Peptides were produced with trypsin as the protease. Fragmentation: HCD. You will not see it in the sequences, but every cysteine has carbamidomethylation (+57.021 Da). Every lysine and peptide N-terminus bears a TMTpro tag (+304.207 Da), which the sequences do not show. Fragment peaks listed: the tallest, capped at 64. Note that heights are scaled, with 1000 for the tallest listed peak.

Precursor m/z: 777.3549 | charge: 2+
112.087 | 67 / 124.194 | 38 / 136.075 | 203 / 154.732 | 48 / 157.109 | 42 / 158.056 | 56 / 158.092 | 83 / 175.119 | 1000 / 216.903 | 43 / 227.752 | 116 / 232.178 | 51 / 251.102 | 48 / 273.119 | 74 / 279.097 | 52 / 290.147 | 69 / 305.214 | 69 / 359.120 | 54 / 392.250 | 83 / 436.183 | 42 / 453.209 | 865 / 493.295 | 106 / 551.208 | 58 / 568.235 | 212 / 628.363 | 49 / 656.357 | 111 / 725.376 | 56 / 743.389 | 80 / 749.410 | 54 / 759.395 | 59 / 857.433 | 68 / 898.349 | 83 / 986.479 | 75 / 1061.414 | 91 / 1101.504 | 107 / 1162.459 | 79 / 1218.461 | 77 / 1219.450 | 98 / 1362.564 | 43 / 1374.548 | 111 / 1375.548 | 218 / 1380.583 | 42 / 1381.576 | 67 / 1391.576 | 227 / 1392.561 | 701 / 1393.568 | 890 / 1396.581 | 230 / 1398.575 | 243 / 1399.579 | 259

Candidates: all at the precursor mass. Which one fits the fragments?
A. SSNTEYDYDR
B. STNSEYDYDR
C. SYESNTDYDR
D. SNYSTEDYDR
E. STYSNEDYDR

E, sequence STYSNEDYDR. Compare the matched b and y ions: 8 for A, 10 for B, 8 for C, 9 for D and 14 for E.

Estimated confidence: firm
Annotated peaks: 112.087 is imm R-NH3; 136.075 is imm Y; 157.109 is y1-H2O; 158.092 is y1-NH3; 175.119 is y1; 251.102 is internal YS; 273.119 is y2-NH3; 279.097 is internal DY; 290.147 is y2; 305.214 is whole tag; 359.120 is internal NED; 392.250 is b1; 436.183 is y3-NH3; 453.209 is y3; 493.295 is b2; 551.208 is y4-NH3; 568.235 is y4; 628.363 is a3; 656.357 is b3; 725.376 is b4-H2O; 743.389 is b4; 857.433 is b5; 898.349 is y7; 986.479 is b6; 1061.414 is y8; 1101.504 is b7; 1162.459 is y9; 1362.564 is b9-NH3